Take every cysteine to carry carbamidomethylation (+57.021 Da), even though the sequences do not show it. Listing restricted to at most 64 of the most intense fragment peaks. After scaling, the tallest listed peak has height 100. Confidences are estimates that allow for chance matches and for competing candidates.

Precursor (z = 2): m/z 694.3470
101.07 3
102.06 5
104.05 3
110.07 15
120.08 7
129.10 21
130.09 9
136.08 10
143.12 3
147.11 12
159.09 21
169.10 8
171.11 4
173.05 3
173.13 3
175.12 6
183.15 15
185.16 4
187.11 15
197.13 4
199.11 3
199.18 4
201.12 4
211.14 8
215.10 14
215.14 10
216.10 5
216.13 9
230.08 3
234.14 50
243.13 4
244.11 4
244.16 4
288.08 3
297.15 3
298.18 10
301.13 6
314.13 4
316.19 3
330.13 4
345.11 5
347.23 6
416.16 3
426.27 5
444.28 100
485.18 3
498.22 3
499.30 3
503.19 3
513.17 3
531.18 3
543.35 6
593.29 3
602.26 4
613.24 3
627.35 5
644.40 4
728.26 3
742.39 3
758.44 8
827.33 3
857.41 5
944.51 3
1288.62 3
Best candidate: VDDGGWNTVPISK [very high, 99%]
PTMs: none; Elemental formula: C61H94N16O21; Calculated monoisotopic mass: 1386.6779 Da; Precursor mass error: +1.1 ppm; Cleavages seen: 11 of 12; From protein: Eukaryotic translation initiation factor 4 gamma 1 (EIF4G1, Q04637); Organism: Homo sapiens; Order taken from the database: none
Labelled peaks: 129.10 [y1-H2O] | 130.09 [y1-NH3] | 147.11 [y1] | 159.09 [immonium W] | 173.05 [internal DG] | 173.13 [internal TV-CO] | 183.15 [internal PI-CO] | 187.11 [a2] | 197.13 [internal VP] | 201.12 [internal TV] | 211.14 [internal PI] | 215.10 [b2] | 216.10 [internal NT] | 216.13 [y2-H2O] | 230.08 [internal DGG] | 234.14 [y2] | 244.11 [internal GW] | 288.08 [internal DDG] | 298.18 [internal TVP] | 301.13 [internal WN] | 330.13 [b3] | 345.11 [internal DDGG] | 347.23 [y3] | 426.27 [y4-H2O] | 444.28 [y4] | 543.35 [y5] | 644.40 [y6] | 758.44 [y7] | 827.33 [b8-H2O] | 944.51 [y8] | 1288.62 [y12]

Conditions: Material from Homo sapiens was analysed. Sample conditions: clinical group: rheumatoid arthritis; material: CD4+ T cells; method: LC-MS/MS Q Exactive. Fragmentation was done with HCD.